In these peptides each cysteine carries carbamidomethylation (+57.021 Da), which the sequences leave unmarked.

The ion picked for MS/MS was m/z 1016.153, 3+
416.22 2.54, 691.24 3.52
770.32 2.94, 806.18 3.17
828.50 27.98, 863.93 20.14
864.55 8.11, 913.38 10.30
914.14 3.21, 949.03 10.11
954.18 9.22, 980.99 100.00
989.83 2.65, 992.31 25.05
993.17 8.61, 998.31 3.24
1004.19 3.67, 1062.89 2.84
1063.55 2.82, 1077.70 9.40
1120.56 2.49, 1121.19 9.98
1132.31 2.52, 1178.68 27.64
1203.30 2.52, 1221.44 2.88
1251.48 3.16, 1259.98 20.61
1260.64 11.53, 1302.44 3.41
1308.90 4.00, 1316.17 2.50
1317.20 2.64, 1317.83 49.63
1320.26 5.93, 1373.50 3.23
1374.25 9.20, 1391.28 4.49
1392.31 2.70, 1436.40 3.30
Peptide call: ADLLDYDSVASAVAGCEGVFHVASPVPSGR
How sure: 99%
Alternative assignments: n/a
Mods: only the fixed ones
Elemental formula: C132H204N36O45S
Matched intensity: 63%
Cleavages seen: 14 of 29
Neutral mass: 3045.437 Da
Stretches of unproven order: A1-D2, V9-S11, G15-V22, A23-V26, P27-G29
Fragment matches:
416.22 y4+
691.24 b6+
770.32 y8+
806.18 b7+
828.50 y16++
863.93 y17++
913.38 y18++
949.03 y19++
954.18 y28+++
992.31 b9+ or y20++
1077.70 y22++
1121.19 y23++
1132.31 b11-H2O+
1178.68 y24++
1203.30 b12-H2O+
1221.44 b12+
1259.98 y25++
1302.44 b13-H2O+
1316.17 b26++
1317.83 y26++
1320.26 b13+
1373.50 b14-H2O+
1374.25 y27++
1391.28 b14+
1392.31 b14+ 13C
1436.40 b29++

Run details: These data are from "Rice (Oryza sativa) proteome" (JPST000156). The sample was obtained from Oryza sativa. Shotgun proteogenomics of undifferentiated cultured rice cells to build a proteome database that maps peptides to the rice genome and finds novel gene features. Tryptic digests were analysed unfractionated or after strong cation exchange or isoelectric focusing fractionation. The sample: material: undifferentiated cultured cells; extract: tryptic digest; fraction: IEF fraction 1. enzyme=trypsin. Data were collected on LTQ Orbitrap. Fragment m/z values are accurate only to about 0.5.